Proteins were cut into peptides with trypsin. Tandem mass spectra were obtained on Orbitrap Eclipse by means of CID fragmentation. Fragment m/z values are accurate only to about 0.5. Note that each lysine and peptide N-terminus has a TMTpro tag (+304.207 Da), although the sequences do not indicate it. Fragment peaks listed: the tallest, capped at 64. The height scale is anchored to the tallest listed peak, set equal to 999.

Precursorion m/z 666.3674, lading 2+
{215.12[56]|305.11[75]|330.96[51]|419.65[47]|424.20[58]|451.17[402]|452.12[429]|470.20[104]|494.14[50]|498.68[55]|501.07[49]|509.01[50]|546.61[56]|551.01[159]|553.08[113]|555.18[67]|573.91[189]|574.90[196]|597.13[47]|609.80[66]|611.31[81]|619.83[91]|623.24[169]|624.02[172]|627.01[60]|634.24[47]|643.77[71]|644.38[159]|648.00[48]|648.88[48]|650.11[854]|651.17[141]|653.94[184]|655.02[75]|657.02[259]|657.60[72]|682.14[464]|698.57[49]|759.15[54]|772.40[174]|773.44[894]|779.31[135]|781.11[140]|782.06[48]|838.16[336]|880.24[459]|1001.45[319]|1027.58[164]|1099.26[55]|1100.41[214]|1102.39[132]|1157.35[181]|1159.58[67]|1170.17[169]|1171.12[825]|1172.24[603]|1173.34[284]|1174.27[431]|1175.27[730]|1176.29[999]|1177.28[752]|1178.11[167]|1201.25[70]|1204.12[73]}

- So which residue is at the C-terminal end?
  That is arginine (R).

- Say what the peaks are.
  [(330.96, "y(3)"), (494.14, "y(4)"), (551.01, "y(5)"), (650.11, "y(6)"), (779.31, "y(7)"), (880.24, "y(8)"), (452.12, "b(1)"), (553.08, "b(2)"), (682.14, "b(3)"), (781.11, "b(4)"), (838.16, "b(5)"), (1001.45, "b(6)"), (1100.41, "b(7)"), (1157.35, "b(8)"), (424.20, "a(1)"), (657.02, "precursor-H2O²⁺"), (651.17, "y(6) 13C"), (782.06, "b(4) 13C")]

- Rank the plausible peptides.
  FTEVGYVGR (prob. 99%)

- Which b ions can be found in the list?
  b1, b2, b3, b4, b5, b6, b7 and b8.

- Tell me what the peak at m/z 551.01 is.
  m/z 551.01 is identified as y(5), representing the last 5 residues (GYVGR), charge 1+.